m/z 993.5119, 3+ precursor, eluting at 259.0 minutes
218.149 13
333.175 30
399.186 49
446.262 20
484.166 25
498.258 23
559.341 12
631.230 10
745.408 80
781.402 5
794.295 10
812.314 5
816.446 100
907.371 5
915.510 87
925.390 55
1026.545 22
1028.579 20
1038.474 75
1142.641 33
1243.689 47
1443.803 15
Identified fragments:
218.149 y2
333.175 y3
399.186 internal-PTAE
446.262 y4
484.166 b5-H2O
498.258 internal-PTAEV
559.341 y5
631.230 b6-H2O
745.408 y7
794.295 b7-H2O
812.314 b7
816.446 y8
907.371 b8-H2O
915.510 y9
925.390 b8
1038.474 b9
1142.641 y11
1243.689 y12
1443.803 y14
Ranking:
  EGEADFYLIPTAEVSLTNLVAGEILDAK [outside chance]
  EGEADFYLIPTAEVSLTNIVAGEILDAK [outside chance]
  EGEADFYLIPTAEVSLTNIVAGEIIDAK [outside chance]
  EGEADFYLIPTAEVSLTNLVAGEIIDAK [outside chance]
The I/L forms fit the peaks equally well.
Measured neutral mass: 2977.514 Da

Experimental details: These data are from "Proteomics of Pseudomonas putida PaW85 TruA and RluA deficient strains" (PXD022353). The sample derives from Pseudomonas putida KT2440. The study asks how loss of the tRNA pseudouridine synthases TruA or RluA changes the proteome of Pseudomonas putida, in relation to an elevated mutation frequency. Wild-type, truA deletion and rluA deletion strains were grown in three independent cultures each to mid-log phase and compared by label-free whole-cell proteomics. The sample: strain: PaW85 (KT2440 isogenic); material: whole cells; genotype: truA deletion; medium: M9 glucose + casamino acids; time: mid-log phase. Enzyme used for proteolysis: trypsin. Acquisition instrument: LTQ Orbitrap XL.